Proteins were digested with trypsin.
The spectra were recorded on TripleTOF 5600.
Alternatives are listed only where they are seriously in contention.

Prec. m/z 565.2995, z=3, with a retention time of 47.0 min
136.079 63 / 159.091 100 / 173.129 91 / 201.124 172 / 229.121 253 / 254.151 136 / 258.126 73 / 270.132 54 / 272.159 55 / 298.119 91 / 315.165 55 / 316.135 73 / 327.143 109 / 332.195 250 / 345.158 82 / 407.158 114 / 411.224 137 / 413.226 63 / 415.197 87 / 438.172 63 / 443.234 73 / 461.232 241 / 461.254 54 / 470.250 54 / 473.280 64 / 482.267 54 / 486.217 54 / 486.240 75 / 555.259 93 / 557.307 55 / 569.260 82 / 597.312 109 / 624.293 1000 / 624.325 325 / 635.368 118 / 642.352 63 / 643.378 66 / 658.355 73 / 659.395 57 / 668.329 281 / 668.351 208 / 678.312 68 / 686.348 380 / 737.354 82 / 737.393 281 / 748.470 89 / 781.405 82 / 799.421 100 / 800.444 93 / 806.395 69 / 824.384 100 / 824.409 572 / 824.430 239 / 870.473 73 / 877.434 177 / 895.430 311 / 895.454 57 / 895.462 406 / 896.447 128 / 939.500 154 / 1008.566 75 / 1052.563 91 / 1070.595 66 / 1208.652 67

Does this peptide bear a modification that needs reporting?
No reportable modification.

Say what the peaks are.
immonium W (159.091), a2 (201.124), b2 (229.121), int. ASI-H2O (254.151), int. WA (258.126), int. ASI (272.159), y3-NH3 (315.165), int. WAS-H2O (327.143), y3 (332.195), int. WAS (345.158), int. YEN (407.158), b3 (415.197), y4 (461.232), b4 (486.240), b5-H2O (555.259), y5 (624.293), a6 (658.355), b6-H2O (668.329), b6 (686.348), y6 (737.393), b7 (799.421), y7-H2O (806.395), y7 (824.409), b8 (870.473), y8-H2O (877.434), y8 (895.454), b9-H2O (939.500), b10-H2O (1052.563), b10 (1070.595), y11 (1208.652)

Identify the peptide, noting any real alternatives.
VEWASIIASLYENAK (90%)

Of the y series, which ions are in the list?
y3, y4, y5, y6, y7, y8 and y11.

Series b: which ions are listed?
b2, b3, b4, b6, b7, b8 and b10.

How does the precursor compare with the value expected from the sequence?
Compared with the calculated m/z (565.2980), the error amounts to +2.6 ppm.